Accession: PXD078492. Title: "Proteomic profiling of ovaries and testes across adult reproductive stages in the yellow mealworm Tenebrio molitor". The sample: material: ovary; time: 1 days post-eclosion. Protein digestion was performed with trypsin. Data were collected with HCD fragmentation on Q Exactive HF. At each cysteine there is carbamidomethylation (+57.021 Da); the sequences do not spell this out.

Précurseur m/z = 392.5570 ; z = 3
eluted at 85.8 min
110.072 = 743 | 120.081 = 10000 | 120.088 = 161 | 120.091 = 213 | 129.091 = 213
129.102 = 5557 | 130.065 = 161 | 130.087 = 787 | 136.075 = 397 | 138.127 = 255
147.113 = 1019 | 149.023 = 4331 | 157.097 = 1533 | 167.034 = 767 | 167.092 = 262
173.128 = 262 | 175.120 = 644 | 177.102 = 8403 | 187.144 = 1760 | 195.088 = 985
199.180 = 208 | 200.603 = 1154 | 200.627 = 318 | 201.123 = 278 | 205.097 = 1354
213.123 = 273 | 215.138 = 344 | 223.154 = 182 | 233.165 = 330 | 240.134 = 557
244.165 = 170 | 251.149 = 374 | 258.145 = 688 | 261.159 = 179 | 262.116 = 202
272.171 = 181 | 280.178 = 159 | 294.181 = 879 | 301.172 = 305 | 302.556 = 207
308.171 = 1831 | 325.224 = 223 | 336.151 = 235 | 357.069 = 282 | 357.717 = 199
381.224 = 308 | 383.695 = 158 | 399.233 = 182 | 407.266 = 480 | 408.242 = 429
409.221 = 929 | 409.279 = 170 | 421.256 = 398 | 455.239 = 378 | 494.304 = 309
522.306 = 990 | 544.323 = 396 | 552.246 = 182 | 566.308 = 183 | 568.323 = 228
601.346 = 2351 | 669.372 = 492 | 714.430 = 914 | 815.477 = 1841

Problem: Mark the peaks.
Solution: 110.07 -> imm. H | 120.08 -> imm. F | 129.10 -> y1-H2O+ | 130.09 -> y1-NH3+ | 147.11 -> y1+ | 157.10 -> int. GV | 167.09 -> int. GH-CO | 173.13 -> int. VT-CO | 177.10 -> a2+ | 187.14 -> int. TL-CO | 195.09 -> int. GH | 201.12 -> int. VT | 205.10 -> b2+ | 215.14 -> int. TL | 223.15 -> int. HI-CO | 233.17 -> int. IF-CO | 240.13 -> int. GVT-H2O | 251.15 -> int. HI | 258.15 -> int. GVT | 261.16 -> int. IF | 262.12 -> b3+ | 294.18 -> y2+ | 308.17 -> int. LGH | 357.72 -> y6++ | 399.23 -> y7-H2O++ | 407.27 -> y3+ | 408.24 -> y7++ | 409.22 -> int. TLGH | 421.26 -> int. LGHI | 455.24 -> int. GHIF | 544.32 -> y4+ | 601.35 -> y5+ | 714.43 -> y6+ | 815.48 -> y7+

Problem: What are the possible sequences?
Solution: GFGVTLGHIFK
P(correct): 0.99

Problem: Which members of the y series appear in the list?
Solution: y1, y2, y3, y4, y5, y6 and y7.